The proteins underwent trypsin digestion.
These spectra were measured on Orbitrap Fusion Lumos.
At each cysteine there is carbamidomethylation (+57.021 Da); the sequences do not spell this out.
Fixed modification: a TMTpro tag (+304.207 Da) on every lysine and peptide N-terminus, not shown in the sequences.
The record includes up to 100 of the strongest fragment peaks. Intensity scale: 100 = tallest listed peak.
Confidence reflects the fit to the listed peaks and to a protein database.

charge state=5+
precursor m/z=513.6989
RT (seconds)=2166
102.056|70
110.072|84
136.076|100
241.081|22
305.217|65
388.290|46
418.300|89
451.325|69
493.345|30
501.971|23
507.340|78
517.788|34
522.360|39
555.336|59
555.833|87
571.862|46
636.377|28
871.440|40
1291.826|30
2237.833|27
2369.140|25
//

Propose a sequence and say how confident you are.
LYKEELEQTYHAK
Est. probability: 0.99

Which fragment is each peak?
451.325,y1
522.360,y2
418.300,b1
507.340,b3²⁺
571.862,b4²⁺
636.377,b5²⁺
517.788,y6-NH3²⁺
102.056,immonium E
110.072,immonium H
136.076,immonium Y
305.217,intact tag

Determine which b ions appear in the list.
b1, b3, b4 and b5.

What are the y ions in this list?
y1 and y2.